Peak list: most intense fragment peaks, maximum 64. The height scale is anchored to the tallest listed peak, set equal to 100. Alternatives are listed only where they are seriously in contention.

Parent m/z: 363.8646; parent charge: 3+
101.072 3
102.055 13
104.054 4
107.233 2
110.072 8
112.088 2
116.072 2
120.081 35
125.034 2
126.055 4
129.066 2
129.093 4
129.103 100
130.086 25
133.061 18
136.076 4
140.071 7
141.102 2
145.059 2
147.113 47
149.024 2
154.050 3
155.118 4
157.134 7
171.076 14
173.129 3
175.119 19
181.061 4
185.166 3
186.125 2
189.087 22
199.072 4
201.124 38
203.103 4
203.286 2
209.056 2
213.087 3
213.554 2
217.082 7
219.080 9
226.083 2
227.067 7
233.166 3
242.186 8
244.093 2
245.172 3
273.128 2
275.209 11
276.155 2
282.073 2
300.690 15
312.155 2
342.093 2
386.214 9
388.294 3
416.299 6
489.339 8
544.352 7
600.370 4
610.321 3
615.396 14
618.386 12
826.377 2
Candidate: DQDIETLKK (high)
PTMs: none | Calculated monoisotopic mass: 1088.5714 Da | Precursor mass error: +0.6 ppm | Bond coverage: 6 of 8 | Source protein: Endoplasmic reticulum transmembrane protein (NCU02599, Q7SG21) | Organism: Neurospora crassa | Observed mass: 1088.572 Da | Order not fixed by the main ion series: D1-Q2, D3-I4
Fragment assignments: y1-H2O 129.103 | y1 147.113 | y1-NH3 130.086 | y5-H2O 2+ 300.690 | immonium E 102.055 | y5 618.386 | y2 275.209 | y4 489.339 | b2-NH3 227.067 | y5-H2O 600.370 | immonium Q 101.072 | y4 2+ 245.172 | y3 388.294 | b2 244.093 | b2-H2O 226.083 | b3-NH3 342.093

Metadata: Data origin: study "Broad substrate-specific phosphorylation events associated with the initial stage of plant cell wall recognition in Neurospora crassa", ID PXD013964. Organism of origin: Neurospora crassa. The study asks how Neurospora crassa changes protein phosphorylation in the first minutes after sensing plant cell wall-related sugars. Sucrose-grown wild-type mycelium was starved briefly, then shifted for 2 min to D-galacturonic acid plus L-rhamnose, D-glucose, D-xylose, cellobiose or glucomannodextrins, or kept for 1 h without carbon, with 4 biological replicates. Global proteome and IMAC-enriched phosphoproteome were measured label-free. The sample: strain: FGSC 2489; genotype: wild type; medium: Vogel's salts, pre-grown on 2% sucrose; treatment: D-galacturonic acid + L-rhamnose; dose: 1 mM each; time: 2 minute. The enzyme used for digestion was trypsin. Run on Q Exactive.